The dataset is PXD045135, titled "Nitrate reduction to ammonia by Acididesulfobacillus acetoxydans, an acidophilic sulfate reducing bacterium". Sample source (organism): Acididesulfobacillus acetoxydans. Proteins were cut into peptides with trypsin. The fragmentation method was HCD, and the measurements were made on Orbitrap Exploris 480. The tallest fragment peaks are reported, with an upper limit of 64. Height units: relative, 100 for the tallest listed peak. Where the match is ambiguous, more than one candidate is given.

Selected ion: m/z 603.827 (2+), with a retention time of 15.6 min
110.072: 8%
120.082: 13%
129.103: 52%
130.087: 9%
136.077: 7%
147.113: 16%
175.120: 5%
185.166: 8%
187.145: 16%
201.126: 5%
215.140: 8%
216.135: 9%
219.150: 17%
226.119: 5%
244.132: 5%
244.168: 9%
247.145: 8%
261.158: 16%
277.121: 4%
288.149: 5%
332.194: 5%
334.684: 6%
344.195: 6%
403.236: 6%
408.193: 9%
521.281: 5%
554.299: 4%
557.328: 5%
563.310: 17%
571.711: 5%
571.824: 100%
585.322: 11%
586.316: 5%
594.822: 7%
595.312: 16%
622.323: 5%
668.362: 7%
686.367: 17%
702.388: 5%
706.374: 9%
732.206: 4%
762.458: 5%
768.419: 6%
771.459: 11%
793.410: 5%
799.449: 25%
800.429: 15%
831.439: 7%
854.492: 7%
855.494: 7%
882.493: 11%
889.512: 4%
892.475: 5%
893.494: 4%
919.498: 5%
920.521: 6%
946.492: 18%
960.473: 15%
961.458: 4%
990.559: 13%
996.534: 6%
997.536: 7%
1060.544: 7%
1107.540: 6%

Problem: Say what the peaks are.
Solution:
- p-CH4SO 2+, 571.824
- y1-H2O, 129.103
- b7, 799.449
- b8, 946.492
- b6, 686.367
- y2, 261.158
- y1, 147.113
- p-NH3 2+, 595.312
- a7, 771.459
- b8-CH4SO, 882.493
- b5, 585.322
- y3, 408.193
- y1-NH3, 130.087
- p-H2O 2+, 594.822
- y8-CH4SO, 855.494
- b9-CH4SO iso1, 997.536
- b9, 1060.544
- b6-H2O, 668.362
- b6-H2O 2+, 334.684
- y3-CH4SO, 344.195
- b9-CH4SO, 996.534
- y2-NH3, 244.132
- y4, 521.281
- y5, 622.323
- b2, 288.149
- a5, 557.328
- y8, 919.498

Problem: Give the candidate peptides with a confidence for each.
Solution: RMPSITLM[Oxidation]NK
Estimated probability: 99%
Probably mixed in: VFEEEGIAQGK [z=2] - b2 247.145, y3 332.194, y4 403.236, y9 960.473, y10 1107.540